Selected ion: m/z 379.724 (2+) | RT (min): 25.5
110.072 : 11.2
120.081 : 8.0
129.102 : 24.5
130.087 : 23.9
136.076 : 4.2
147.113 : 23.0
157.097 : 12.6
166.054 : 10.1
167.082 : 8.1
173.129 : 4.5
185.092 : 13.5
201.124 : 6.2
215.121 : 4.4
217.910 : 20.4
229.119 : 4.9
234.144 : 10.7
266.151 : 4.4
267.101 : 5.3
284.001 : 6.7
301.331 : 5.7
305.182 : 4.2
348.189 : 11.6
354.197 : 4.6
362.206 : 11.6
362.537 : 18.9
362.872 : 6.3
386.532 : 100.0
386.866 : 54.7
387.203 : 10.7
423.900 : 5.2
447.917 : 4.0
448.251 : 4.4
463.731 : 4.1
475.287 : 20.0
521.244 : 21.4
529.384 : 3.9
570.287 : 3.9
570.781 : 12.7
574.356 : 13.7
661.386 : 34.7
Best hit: PSVLGASK (confidence 99%)
Calculated mass: 757.4334 Da | Explained intensity: 36% | Species: Mus musculus | Precursor neutral mass: 757.433 Da | Peptide ends: one end was not made by the enzyme
Fragment matches: 129.102 -> y1-H2O, 130.087 -> y1-NH3, 147.113 -> y1, 157.097 -> a2, 167.082 -> b2-H2O, 185.092 -> b2, 234.144 -> y2, 266.151 -> b3-H2O, 305.182 -> y3, 362.206 -> y4, 475.287 -> y5, 574.356 -> y6, 661.386 -> y7

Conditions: Derived from Mus musculus. Experimental condition: strain: C57BL/10J; extract: SDS lysate, MED FASP LysC and trypsin digest. Protease: trypsin. How were the spectra acquired? On Q Exactive HF, using HCD.